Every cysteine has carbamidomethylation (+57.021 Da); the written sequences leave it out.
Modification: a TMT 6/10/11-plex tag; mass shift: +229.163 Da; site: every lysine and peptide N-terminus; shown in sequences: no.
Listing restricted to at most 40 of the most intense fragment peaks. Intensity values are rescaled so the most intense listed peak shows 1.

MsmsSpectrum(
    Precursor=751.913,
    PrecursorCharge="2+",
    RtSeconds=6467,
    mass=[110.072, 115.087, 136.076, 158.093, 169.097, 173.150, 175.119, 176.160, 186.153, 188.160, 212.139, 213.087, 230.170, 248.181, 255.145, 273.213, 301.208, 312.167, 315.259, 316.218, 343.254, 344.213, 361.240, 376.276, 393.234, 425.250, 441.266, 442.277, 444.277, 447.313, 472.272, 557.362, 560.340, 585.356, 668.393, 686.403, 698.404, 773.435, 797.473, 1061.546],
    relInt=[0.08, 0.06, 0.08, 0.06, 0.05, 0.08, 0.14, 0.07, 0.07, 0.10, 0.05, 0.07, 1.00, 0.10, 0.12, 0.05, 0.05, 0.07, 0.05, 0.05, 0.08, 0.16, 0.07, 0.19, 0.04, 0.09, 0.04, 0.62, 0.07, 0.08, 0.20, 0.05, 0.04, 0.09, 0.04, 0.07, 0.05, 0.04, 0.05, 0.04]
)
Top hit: NQITYPDLGPR
Est. probability: 99%
Elemental formula: C64[13C]4H108N17[15N]O20
Matched intensity: 67%
Bonds covered: 6 of 10
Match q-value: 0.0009
Taxon: Emiliania huxleyi
Precursor neutral mass: 1501.811 Da
Marked peaks: 136.076 -> imm(Y), 158.093 -> y1-NH3+, 175.119 -> y1+, 213.087 -> int(PD), 230.170 -> tag ion, 255.145 -> y2-NH3+, 312.167 -> y3-NH3+, 316.218 -> a1+, 344.213 -> b1+, 425.250 -> y4-NH3+, 442.277 -> y4+, 444.277 -> a2+, 472.272 -> b2+, 557.362 -> a3+, 585.356 -> b3+, 668.393 -> b4-H2O+, 686.403 -> b4+, 1061.546 -> b7+

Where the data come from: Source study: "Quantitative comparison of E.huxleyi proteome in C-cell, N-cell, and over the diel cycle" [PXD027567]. The sample comes from Emiliania huxleyi. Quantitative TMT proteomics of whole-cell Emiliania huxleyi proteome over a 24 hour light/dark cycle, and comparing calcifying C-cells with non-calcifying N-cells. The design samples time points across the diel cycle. Proteins were cut into peptides with trypsin. Recorded with HCD fragmentation (instrument: Q Exactive HF).